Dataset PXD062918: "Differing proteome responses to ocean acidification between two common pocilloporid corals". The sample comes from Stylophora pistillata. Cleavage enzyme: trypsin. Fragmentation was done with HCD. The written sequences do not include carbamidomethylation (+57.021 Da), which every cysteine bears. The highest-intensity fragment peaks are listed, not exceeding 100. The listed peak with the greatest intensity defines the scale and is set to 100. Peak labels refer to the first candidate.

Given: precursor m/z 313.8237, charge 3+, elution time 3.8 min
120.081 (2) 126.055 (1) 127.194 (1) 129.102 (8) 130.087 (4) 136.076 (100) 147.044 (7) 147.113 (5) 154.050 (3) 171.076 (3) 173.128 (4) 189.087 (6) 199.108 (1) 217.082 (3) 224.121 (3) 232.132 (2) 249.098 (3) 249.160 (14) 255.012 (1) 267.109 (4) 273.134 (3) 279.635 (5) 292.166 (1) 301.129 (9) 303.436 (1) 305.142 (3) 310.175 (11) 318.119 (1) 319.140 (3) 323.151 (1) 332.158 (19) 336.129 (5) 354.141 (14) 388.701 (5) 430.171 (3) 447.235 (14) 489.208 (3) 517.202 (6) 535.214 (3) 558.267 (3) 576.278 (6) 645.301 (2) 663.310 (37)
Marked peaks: 147.113 -> y1 +K; 310.175 -> y2 +Y; 447.235 -> y3 +H; 224.121 -> y3++; 576.278 -> y4 +E; 663.310 -> y5 +S; 332.158 -> y5++; 388.701 -> y6++ +I; 129.102 -> y1-H2O; 130.087 -> y1-NH3; 292.166 -> y2-H2O; 558.267 -> y4-H2O; 279.635 -> y4-H2O++; 645.301 -> y5-H2O; 323.151 -> y5-H2O++; 249.160 -> a2; 189.087 -> int SE-CO; 217.082 -> int SE; 249.098 -> int EH-H2O; 267.109 -> int EH; 273.134 -> int HY-CO; 301.129 -> int HY; 336.129 -> int SEH-H2O; 354.141 -> int SEH; 430.171 -> int EHY; 517.202 -> int SEHY; 136.076 -> imm. Y
Candidates:
#1 YISEHYK (99%)
Mods: none | Molecular formula: C44H62N10O13 | Calculated mass: 938.4498 Da | Mass error: -0.5 ppm | Matched intensity: 88% | Bond coverage: 6 of 6 | Protein match: Histone H5 (2, A0A2B4SQ72) | Observed mass: 938.449 Da | Stretches of unproven order: none